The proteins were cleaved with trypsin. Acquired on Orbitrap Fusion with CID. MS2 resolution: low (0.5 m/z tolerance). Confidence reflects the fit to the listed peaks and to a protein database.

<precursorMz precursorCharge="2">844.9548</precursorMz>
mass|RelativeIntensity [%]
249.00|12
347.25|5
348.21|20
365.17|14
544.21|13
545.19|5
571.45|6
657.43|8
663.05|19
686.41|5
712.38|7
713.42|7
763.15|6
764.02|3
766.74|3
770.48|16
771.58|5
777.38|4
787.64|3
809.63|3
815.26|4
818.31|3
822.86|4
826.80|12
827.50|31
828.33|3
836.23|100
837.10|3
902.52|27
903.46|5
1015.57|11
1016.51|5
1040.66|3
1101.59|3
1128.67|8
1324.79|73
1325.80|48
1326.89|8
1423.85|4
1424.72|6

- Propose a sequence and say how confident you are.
  1. QHVPVLISEDMVGHK | 99%

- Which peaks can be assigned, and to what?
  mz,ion
347.25,b3-H2O
348.21,b3-NH3
365.17,b3
571.45,y5
657.43,b6-NH3
663.05,y12^2
686.41,y6
712.38,y13^2
770.48,b7-NH3
771.58,b7-NH3+i
787.64,b7
836.23,prec-H2O^2
902.52,y8
903.46,y8+i
1015.57,y9
1016.51,y9+i
1101.59,b10-NH3
1128.67,y10
1324.79,y12
1325.80,y12+i
1423.85,y13

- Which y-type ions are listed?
  y5, y6, y8, y9, y10, y12 and y13.

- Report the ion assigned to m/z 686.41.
  m/z 686.41 is assigned as y6, that is, the last 6 residues (DMVGHK), charge 1+.

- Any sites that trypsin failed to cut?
  None were missed.